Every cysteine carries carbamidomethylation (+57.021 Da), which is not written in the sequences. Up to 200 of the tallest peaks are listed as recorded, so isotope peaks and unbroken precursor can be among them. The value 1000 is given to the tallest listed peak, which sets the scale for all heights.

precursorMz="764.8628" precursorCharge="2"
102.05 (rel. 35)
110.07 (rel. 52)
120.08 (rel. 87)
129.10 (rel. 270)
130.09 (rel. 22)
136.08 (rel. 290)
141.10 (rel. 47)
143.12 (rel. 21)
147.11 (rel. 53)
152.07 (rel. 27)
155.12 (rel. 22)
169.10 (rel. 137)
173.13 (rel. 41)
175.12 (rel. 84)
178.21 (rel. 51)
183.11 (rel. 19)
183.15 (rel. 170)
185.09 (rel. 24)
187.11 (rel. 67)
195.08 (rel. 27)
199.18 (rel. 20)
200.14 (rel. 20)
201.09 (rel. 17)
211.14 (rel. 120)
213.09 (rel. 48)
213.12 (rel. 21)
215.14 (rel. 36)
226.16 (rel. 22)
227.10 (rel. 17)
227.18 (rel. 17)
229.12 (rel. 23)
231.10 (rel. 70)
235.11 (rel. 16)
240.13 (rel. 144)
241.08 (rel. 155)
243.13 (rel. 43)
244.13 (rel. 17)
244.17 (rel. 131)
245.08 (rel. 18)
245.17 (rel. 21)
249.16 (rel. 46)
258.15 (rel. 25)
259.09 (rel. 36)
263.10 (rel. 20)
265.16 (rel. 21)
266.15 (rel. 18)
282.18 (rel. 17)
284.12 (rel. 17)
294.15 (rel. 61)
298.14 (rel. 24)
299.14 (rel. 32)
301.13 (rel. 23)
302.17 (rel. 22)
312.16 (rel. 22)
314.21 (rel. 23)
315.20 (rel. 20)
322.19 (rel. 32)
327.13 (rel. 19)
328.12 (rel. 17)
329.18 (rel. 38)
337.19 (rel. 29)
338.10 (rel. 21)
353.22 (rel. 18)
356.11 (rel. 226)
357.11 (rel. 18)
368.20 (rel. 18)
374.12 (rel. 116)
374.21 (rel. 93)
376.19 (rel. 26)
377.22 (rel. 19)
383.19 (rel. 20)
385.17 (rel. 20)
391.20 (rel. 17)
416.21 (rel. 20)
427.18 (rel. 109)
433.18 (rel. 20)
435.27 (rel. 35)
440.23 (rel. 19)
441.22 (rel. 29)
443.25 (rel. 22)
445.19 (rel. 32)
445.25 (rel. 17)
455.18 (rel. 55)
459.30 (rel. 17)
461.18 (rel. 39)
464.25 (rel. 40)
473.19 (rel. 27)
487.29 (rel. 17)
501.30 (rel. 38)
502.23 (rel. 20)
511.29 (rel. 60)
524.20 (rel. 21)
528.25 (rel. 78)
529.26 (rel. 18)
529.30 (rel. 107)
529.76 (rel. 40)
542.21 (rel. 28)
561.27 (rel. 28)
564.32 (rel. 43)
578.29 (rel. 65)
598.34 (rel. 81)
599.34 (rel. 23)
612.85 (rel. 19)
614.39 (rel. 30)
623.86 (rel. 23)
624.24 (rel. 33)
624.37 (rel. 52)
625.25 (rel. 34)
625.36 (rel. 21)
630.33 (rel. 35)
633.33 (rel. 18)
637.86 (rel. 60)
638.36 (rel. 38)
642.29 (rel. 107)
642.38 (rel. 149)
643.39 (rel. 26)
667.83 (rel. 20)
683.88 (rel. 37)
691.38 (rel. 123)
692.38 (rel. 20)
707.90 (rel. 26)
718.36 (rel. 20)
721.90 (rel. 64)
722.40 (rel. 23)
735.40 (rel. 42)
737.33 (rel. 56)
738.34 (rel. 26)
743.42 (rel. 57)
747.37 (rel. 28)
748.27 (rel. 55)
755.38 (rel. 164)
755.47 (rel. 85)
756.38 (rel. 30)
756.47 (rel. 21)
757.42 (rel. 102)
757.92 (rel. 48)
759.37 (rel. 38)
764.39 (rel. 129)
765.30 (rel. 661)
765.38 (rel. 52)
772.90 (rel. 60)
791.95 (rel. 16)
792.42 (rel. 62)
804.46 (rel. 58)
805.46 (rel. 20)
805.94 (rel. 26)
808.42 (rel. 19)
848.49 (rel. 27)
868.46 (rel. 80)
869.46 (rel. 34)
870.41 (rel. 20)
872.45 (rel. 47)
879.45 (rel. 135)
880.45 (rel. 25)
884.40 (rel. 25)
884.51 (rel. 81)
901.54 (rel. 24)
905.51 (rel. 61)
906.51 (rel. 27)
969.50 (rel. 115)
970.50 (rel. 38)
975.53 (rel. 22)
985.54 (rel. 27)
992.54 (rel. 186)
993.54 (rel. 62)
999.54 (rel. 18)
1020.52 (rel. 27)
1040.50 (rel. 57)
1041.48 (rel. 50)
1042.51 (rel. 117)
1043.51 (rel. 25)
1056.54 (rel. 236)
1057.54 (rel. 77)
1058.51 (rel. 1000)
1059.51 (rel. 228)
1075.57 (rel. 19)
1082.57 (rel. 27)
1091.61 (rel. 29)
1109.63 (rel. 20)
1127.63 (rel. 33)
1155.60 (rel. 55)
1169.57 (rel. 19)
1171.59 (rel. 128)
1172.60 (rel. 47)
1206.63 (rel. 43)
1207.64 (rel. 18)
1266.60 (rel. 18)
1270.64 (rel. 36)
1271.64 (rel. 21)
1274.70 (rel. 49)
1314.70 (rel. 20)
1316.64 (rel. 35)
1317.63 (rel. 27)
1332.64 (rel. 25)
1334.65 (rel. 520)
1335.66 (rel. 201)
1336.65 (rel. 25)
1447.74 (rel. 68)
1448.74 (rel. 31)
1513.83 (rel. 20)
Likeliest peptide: EEDVSTIINSFM[Oxidation]K (near certain)
Modified residues: oxidation on M12 | Elemental formula: C65H105N15O25S | Mass error: -1.1 ppm | Explained intensity: 25% | Backbone bonds with an ion: 10 of 12 | Neutral mass: 1527.711 Da
Explained peaks:
y1+ 147.11
y2+ 294.15
y3+ 441.22
y4+ 528.25
y5+ 642.29
y6+ 755.38
y7+ 868.46
y9+ 1056.54
y10+ 1155.60
y11+ 1270.64
b2+ 259.09
b3+ 374.12
b4+ 473.19
y1-H2O+ 129.10
y1-NH3+ 130.09
y3-CH4SO+ 377.22
y4-CH4SO+ 464.25
y5-CH4SO+ 578.29
y6-CH4SO+ 691.38
y7-CH4SO+ 804.46
y8-CH4SO+ 905.51
y9-CH4SO+ 992.54
y10-CH4SO+ 1091.61
y11-CH4SO+ 1206.63
b2-H2O+ 241.08
b3-H2O+ 356.11
b4-H2O+ 455.18
b5-H2O+ 542.21
a1+ 102.05
a2+ 231.10
a4+ 445.19
internal-STI 302.17
imm. F 120.08
b3-H2O+ M+1 357.11
y4+ M+1 529.26
y6-CH4SO+ M+1 692.38
y6+ M+1 756.38
y7-CH4SO+ M+1 805.46
y7+ M+1 869.46
y8-CH4SO+ M+1 906.51
y9-CH4SO+ M+1 993.54
y9+ M+1 1057.54
y11-CH4SO+ M+1 1207.64
y11+ M+1 1271.64

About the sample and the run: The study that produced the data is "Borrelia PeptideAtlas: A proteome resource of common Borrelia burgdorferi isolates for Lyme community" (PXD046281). The biological material was derived from Borreliella burgdorferi.